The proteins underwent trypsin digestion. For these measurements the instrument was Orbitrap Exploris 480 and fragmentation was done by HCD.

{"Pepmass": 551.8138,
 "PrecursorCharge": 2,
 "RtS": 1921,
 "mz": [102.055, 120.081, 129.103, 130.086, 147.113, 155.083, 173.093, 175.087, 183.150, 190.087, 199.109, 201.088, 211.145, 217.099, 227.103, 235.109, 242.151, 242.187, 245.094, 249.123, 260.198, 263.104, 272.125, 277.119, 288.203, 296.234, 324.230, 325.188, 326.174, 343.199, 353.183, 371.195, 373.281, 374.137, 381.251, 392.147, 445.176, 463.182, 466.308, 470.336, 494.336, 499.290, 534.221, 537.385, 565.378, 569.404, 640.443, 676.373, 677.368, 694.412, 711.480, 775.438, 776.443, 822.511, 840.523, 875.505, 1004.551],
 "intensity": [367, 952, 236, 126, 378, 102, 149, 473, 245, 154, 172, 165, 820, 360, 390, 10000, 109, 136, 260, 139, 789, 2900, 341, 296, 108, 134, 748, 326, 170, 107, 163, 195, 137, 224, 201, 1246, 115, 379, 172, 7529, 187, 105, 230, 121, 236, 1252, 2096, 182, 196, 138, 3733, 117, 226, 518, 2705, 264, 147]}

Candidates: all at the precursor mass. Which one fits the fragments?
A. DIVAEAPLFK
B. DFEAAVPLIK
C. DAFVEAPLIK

Answer: B
Matches (b and y ions) = 2 for A, 12 for B and 4 for C.

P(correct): 99%
What each peak is: E immonium at 102.055, F immonium at 120.081, y1-H2O at 129.103, y1-NH3 at 130.086, y1 at 147.113, internal EA-CO at 173.093, internal PL-CO at 183.150, internal EA at 201.088, internal PL at 211.145, a2 at 235.109, internal AAV at 242.151, y2-H2O at 242.187, b2-H2O at 245.094, internal FE-CO at 249.123, y2 at 260.198, b2 at 263.104, internal EAA at 272.125, internal FE at 277.119, internal PLI at 324.230, internal EAAV at 371.195, y3 at 373.281, b3-H2O at 374.137, internal AVPL at 381.251, b3 at 392.147, b4-H2O at 445.176, b4 at 463.182, y4 at 470.336, b5 at 534.221, y5 at 569.404, y6 at 640.443, y7 at 711.480, y8-H2O at 822.511, y8 at 840.523